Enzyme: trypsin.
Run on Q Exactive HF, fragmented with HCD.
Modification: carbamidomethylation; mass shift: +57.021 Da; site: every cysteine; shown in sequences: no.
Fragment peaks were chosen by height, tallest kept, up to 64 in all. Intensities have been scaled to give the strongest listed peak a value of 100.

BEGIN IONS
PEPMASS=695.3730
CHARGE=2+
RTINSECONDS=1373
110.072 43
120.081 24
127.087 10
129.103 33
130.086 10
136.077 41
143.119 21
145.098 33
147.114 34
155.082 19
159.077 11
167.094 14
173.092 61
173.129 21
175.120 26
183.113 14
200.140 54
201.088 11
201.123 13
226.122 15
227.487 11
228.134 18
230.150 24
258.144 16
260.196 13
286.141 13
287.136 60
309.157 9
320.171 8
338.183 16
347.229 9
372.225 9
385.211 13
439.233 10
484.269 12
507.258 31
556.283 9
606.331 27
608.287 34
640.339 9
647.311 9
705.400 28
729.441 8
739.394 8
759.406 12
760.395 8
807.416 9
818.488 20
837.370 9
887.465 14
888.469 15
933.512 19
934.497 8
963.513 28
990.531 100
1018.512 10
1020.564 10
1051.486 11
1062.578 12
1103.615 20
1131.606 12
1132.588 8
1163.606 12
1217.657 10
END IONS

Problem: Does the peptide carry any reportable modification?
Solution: No, there is none to report.

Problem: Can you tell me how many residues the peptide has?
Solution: Peptide length = 13 residues.

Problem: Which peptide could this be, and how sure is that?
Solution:
* TANIGDIVVCTVK, near certain

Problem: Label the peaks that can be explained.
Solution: 129.103 [y1-H2O], 130.086 [y1-NH3], 145.098 [a2], 147.114 [y1], 155.082 [b2-H2O], 173.092 [b2], 286.141 [internal IGD], 287.136 [b3], 347.229 [y3], 385.211 [internal GDIV], 439.233 [b5-H2O], 507.258 [y4], 606.331 [y5], 705.400 [y6], 818.488 [y7], 933.512 [y8], 990.531 [y9], 1103.615 [y10], 1217.657 [y11]

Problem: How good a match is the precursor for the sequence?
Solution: m/z calculated: 695.3740. Resulting error: -1.4 ppm.

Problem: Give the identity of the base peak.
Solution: m/z 990.531 is assigned as y9, that is, the last 9 residues (GDIVVCTVK), charge 1+.

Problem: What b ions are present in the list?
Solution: b2 and b3.

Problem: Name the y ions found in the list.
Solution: y1, y3, y4, y5, y6, y7, y8, y9, y10 and y11.